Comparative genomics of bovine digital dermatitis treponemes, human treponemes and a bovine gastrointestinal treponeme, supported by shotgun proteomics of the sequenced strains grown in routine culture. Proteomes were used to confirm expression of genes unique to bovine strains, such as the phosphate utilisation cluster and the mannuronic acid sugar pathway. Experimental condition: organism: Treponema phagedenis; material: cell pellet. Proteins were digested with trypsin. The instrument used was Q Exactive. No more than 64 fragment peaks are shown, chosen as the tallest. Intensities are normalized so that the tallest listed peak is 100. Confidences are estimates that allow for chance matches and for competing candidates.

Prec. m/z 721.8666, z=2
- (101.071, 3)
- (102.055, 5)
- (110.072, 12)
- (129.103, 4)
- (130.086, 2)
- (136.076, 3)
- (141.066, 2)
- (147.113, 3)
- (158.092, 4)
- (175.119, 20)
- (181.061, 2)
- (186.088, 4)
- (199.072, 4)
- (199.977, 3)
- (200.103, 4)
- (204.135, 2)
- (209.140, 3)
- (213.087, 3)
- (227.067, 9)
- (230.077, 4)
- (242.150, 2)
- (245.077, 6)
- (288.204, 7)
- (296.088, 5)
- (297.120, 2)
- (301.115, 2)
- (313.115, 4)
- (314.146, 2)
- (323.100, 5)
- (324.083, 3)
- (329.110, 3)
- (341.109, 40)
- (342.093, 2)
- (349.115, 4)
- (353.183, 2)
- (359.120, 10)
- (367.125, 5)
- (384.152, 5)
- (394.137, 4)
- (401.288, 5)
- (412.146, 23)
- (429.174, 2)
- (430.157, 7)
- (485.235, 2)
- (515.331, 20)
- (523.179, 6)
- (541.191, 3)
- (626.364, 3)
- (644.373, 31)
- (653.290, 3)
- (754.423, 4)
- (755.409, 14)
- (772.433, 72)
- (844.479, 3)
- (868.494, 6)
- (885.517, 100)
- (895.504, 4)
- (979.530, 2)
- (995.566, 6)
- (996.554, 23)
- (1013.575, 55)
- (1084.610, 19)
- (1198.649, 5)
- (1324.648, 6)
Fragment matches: {"885.517": "y7", "772.433": "y6", "1013.575": "y8", "341.109": "b3-H2O", "644.373": "y5", "412.146": "b4-H2O", "996.554": "y8-NH3", "175.119": "y1", "515.331": "y4", "1084.610": "y9", "755.409": "y6-NH3", "359.120": "b3", "227.067": "b2-H2O", "288.204": "y2", "430.157": "b4", "245.077": "b2", "995.566": "y8-H2O", "868.494": "y7-NH3", "102.055": "a1", "1198.649": "y10", "401.288": "y3", "186.088": "internal NA", "754.423": "y6-H2O", "158.092": "y1-NH3", "200.103": "internal AQ", "230.077": "internal DN", "541.191": "b5-NH3", "626.364": "y5-H2O", "101.071": "immonium Q", "653.290": "b6-H2O", "314.146": "internal NAQ", "485.235": "internal LQEN", "342.093": "b3-NH3", "242.150": "internal QL", "301.115": "internal DNA", "429.174": "internal DNAQ"}
Call: EDNAQLQENLIR (prob. 0.99)
PTMs: none; Monoisotopic mass: 1441.7161 Da; Error: +1.8 ppm; Bond coverage: 10 of 11; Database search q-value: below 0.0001; Source protein: Histidine ammonia-lyase (hutH, A0AAE6M7T2); Residues: 70-81; Observed mass: 1441.719 Da